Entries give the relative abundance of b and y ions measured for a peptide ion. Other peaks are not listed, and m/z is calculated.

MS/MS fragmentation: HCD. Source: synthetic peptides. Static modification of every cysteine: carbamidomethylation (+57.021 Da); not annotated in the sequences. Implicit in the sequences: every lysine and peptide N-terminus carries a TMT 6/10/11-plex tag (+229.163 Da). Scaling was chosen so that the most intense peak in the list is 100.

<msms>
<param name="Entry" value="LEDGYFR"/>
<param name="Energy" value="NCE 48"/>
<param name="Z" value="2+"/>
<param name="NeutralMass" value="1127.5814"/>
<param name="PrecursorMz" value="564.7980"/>
<peak_list>
<ion productMz="175.119" intensity="92" label="y1"/>
<ion productMz="322.187" intensity="11" label="y2"/>
<ion productMz="343.254" intensity="40" label="b1"/>
<ion productMz="472.297" intensity="40" label="b2"/>
<ion productMz="485.251" intensity="4" label="y3"/>
<ion productMz="542.272" intensity="100" label="y4"/>
<ion productMz="587.324" intensity="57" label="b3"/>
<ion productMz="644.345" intensity="38" label="b4"/>
<ion productMz="657.299" intensity="14" label="y5"/>
<ion productMz="786.342" intensity="4" label="y6"/>
<ion productMz="807.409" intensity="6" label="b5"/>
</peak_list>
</msms>

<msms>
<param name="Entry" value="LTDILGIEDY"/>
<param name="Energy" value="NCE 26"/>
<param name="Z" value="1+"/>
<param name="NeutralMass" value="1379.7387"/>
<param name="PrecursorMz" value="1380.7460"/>
<peak_list>
<ion productMz="343.254" intensity="10" label="b1"/>
<ion productMz="444.302" intensity="10" label="b2"/>
<ion productMz="559.329" intensity="56" label="b3"/>
<ion productMz="672.413" intensity="52" label="b4"/>
<ion productMz="709.340" intensity="2" label="y6"/>
<ion productMz="785.497" intensity="85" label="b5"/>
<ion productMz="842.518" intensity="51" label="b6"/>
<ion productMz="955.603" intensity="100" label="b7"/>
<ion productMz="1038.499" intensity="2" label="y9"/>
<ion productMz="1084.645" intensity="59" label="b8"/>
<ion productMz="1199.672" intensity="100" label="b9"/>
</peak_list>
</msms>

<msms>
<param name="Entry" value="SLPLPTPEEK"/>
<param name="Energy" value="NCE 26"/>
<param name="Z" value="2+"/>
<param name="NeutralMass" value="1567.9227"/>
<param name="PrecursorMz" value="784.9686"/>
<peak_list>
<ion productMz="317.202" intensity="13" label="b1"/>
<ion productMz="376.276" intensity="15" label="y1"/>
<ion productMz="430.286" intensity="100" label="b2"/>
<ion productMz="465.261" intensity="3" label="y6++"/>
<ion productMz="505.318" intensity="9" label="y2"/>
<ion productMz="527.339" intensity="3" label="b3"/>
<ion productMz="570.329" intensity="10" label="y8++"/>
<ion productMz="626.871" intensity="13" label="y9++"/>
<ion productMz="640.423" intensity="54" label="b4"/>
<ion productMz="731.414" intensity="25" label="y4"/>
<ion productMz="838.524" intensity="13" label="b6"/>
<ion productMz="929.514" intensity="60" label="y6"/>
<ion productMz="1042.598" intensity="3" label="y7"/>
<ion productMz="1064.619" intensity="10" label="b8"/>
<ion productMz="1139.651" intensity="85" label="y8"/>
<ion productMz="1193.661" intensity="7" label="b9"/>
<ion productMz="1252.735" intensity="8" label="y9"/>
</peak_list>
</msms>

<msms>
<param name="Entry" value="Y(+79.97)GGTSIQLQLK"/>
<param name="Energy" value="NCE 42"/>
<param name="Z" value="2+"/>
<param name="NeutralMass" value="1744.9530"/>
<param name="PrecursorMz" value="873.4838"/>
<peak_list>
<ion productMz="376.276" intensity="100" label="y1"/>
<ion productMz="473.200" intensity="44" label="b1"/>
<ion productMz="489.360" intensity="52" label="y2"/>
<ion productMz="530.221" intensity="9" label="b2"/>
<ion productMz="587.243" intensity="12" label="b3"/>
<ion productMz="617.418" intensity="33" label="y3"/>
<ion productMz="688.290" intensity="8" label="b4"/>
<ion productMz="730.502" intensity="23" label="y4"/>
<ion productMz="775.323" intensity="19" label="b5"/>
<ion productMz="858.561" intensity="17" label="y5"/>
<ion productMz="888.407" intensity="12" label="b6"/>
<ion productMz="971.645" intensity="4" label="y6"/>
<ion productMz="1016.465" intensity="37" label="b7"/>
<ion productMz="1129.549" intensity="10" label="b8"/>
<ion productMz="1257.608" intensity="9" label="b9"/>
</peak_list>
</msms>